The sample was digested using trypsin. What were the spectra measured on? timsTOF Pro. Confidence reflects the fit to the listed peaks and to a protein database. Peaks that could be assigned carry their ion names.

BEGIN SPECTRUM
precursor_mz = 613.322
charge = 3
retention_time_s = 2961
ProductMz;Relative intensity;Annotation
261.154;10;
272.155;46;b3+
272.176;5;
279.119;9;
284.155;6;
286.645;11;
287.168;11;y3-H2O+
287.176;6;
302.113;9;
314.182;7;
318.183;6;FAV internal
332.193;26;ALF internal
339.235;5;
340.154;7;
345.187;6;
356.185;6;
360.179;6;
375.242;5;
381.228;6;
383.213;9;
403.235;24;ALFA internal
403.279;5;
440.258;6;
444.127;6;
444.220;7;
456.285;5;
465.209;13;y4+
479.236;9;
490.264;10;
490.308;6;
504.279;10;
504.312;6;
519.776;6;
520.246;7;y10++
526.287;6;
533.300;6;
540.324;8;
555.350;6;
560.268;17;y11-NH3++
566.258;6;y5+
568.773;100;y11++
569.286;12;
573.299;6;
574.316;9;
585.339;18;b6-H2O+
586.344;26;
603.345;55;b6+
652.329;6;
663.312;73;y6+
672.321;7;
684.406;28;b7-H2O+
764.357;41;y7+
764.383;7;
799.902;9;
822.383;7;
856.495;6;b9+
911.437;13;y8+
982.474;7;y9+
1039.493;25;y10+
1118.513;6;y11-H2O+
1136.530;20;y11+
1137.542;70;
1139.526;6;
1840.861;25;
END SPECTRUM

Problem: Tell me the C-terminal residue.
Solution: Lysine, i.e. K.

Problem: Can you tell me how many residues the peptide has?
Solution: 18 amino acid residues.

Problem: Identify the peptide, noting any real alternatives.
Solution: TVALFAVPGAFTPTC[+57.0215]SAK, 99%

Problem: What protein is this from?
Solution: Glutathione-dependent peroxiredoxin (CCNA_03505, A0A0H3CD91), residues 35 to 52.